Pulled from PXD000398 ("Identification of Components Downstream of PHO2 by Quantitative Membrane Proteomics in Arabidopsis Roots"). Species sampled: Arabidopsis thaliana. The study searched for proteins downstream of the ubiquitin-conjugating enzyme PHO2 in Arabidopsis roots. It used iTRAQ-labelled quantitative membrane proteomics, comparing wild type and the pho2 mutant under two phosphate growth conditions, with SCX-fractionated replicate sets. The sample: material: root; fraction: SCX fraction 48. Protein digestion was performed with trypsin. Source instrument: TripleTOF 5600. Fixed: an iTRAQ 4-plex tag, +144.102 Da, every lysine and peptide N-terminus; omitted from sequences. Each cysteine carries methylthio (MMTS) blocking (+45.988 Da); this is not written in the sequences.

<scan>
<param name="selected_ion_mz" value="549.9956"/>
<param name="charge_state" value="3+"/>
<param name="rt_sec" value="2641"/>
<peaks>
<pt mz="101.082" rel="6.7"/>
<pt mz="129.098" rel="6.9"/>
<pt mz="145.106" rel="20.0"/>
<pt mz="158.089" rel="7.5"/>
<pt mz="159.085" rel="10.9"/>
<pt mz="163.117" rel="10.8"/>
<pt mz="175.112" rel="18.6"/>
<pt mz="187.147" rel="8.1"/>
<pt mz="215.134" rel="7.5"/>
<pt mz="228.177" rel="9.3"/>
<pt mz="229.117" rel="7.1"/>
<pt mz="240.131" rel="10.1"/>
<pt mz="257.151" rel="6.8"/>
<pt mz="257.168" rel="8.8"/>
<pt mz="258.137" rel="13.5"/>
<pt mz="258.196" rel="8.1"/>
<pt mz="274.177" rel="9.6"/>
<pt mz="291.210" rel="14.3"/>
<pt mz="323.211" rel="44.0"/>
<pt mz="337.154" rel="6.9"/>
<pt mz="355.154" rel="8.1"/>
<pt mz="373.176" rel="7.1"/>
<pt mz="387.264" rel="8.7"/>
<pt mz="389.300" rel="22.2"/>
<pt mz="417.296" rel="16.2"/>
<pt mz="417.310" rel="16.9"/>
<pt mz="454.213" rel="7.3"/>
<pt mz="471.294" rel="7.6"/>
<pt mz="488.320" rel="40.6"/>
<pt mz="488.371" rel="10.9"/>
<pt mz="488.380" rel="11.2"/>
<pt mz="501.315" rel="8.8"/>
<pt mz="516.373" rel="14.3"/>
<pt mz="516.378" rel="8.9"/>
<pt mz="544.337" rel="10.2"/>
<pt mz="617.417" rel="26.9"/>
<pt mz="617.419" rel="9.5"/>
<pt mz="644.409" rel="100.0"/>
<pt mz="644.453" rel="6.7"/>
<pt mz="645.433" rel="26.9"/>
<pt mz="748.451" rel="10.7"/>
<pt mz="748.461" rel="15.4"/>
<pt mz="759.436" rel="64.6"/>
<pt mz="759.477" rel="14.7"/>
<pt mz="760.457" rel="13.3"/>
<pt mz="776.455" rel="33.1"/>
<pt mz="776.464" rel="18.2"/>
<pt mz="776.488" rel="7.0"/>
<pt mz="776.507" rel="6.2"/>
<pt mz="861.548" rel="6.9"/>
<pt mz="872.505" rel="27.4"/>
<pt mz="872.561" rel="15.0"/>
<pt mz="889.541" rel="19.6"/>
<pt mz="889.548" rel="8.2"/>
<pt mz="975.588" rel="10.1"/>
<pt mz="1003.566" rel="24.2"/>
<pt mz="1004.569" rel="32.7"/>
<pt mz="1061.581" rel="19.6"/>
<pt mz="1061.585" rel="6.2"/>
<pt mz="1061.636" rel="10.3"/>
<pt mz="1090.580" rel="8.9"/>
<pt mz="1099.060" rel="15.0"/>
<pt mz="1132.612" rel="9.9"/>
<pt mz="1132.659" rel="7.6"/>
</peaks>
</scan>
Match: KVEMLDGVTIVR
Confidence: secure
PTMs: only the fixed ones
Formula: C67[13C]6H130N18[15N]2O20S
Monoisotopic mass: 1646.9633 Da
Precursor error: +1.0 ppm
Share of listed intensity explained: 50%
Backbone bonds with an ion: 9 of 11
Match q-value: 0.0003
Precursor neutral mass: 1646.965 Da
Order not fixed by the main ion series: I10-R12
Ions assigned:
ion	m/z
int. VE	229.117
b3 2+	323.211
y3	387.264
b1	417.310
y4-NH3	471.294
y4	488.320
a2	488.380
b2	516.373
a3	617.419
y6	644.409
a4	748.461
y7	759.436
b4	776.455
a5	861.548
y8	872.505
b5	889.541
y9	1003.566
b6	1004.569
b7	1061.585
y10	1132.612